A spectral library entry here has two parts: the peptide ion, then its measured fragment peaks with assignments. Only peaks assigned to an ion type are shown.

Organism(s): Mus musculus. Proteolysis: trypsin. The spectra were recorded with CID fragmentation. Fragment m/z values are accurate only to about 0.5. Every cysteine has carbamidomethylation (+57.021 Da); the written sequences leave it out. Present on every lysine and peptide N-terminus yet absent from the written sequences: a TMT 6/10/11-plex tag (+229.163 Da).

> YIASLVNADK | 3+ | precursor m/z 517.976
338.7 : 26 "y(4)^2" | 376.2 : 22 "y(1)" | 377.1 : 1 "y(1)+i" | 388.2 : 9 "y(5)^2" | 389.3 : 10 "b(5)^2" | 438.7 : 92 "b(6)^2" | 491.2 : 60 "y(2)" | 492.1 : 8 "y(2)+i" |
495.7 : 31 "b(7)^2" | 506.3 : 8 "b(2)" | 512.0 : 36 "prec-H2O^3" | 531.3 : 100 "b(8)^2" | 562.1 : 16 "y(3)" | 563.1 : 2 "y(3)+i" | 588.7 : 9 "b(9)^2" | 676.2 : 24 "y(4)" |
677.3 : 4 "y(4)+i" | 777.3 : 23 "b(5)" | 778.3 : 5 "b(5)+i" | 876.5 : 17 "b(6)"
Confidence: almost certain

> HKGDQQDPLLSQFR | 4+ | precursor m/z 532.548
325.8 : 5 "y(5)^2" | 423.4 : 100 "b(7)^3" | 430.9 : 56 "y(7)^2" | 450.3 : 6 "y(3)" | 455.7 : 23 "b(8)^3" | 488.3 : 6 "y(8)^2" | 493.3 : 87 "b(9)^3" | 513.1 : 18 "b(5)^2" |
520.1 : 10 "y(4)-NH3" | 537.2 : 26 "y(4)" | 576.8 : 10 "b(6)^2" | 634.2 : 75 "b(7)^2" | 650.2 : 21 "y(5)" | 651.4 : 8 "y(5)+i" | 683.2 : 11 "b(8)^2" | 739.5 : 42 "b(9)^2" |
860.3 : 20 "y(7)" | 861.4 : 5 "y(7)+i"
Confidence: almost certain

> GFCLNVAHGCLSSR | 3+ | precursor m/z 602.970
349.0 : 4 "y(3)" | 408.7 : 82 "y(7)^2" | 411.1 : 18 "b(5)^2" | 444.2 : 26 "y(8)^2" | 460.8 : 46 "b(6)^2" | 493.6 : 8 "y(9)^2" | 550.6 : 16 "y(10)^2" | 564.7 : 46 "b(8)^2" |
593.0 : 13 "b(9)^2" | 594.1 : 60 "b(3)" | 597.1 : 74 "prec-H2O^3" | 622.0 : 12 "y(5)" | 673.3 : 12 "b(10)^2" | 679.1 : 72 "y(6)" | 680.1 : 18 "y(6)+i" | 707.1 : 12 "b(4)" |
729.8 : 10 "b(11)^2" | 816.5 : 100 "b(13)^2" | 821.1 : 44 "b(5)" | 822.2 : 13 "b(5)+i" | 887.2 : 34 "y(8)" | 888.2 : 11 "y(8)+i" | 920.2 : 17 "b(6)" | 921.1 : 4 "b(6)+i" |
986.3 : 6 "y(9)" | 991.3 : 52 "b(7)" | 992.3 : 12 "b(7)+i"
Confidence: almost certain

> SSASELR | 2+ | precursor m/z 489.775
175.1 : 7 "y(1)" | 271.2 : 5 "y(2)-NH3" | 288.3 : 76 "y(2) or y(5)^2" | 475.3 : 5 "b(3)" | 480.8 : 19 "prec-H2O^2" | 562.3 : 5 "b(4)" | 663.3 : 9 "a(5)" | 673.3 : 5 "b(5)-H2O" |
691.3 : 100 "b(5)" | 804.3 : 10 "b(6)" | 805.4 : 2 "b(6)+i"
Confidence: highly likely

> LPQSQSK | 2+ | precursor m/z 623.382
315.2 : 17 "a(1)" | 343.2 : 41 "b(1)" | 376.2 : 4 "y(1)" | 452.2 : 14 "y(6)^2" | 463.2 : 5 "y(2)" | 568.2 : 2 "b(3)" | 591.1 : 3 "y(3)" | 614.5 : 13 "prec-H2O^2" |
655.3 : 2 "b(4)" | 678.1 : 8 "y(4)" | 679.0 : 1 "y(4)+i" | 783.2 : 3 "b(5)" | 903.2 : 100 "y(6)" | 904.4 : 11 "y(6)+i"
Confidence: almost certain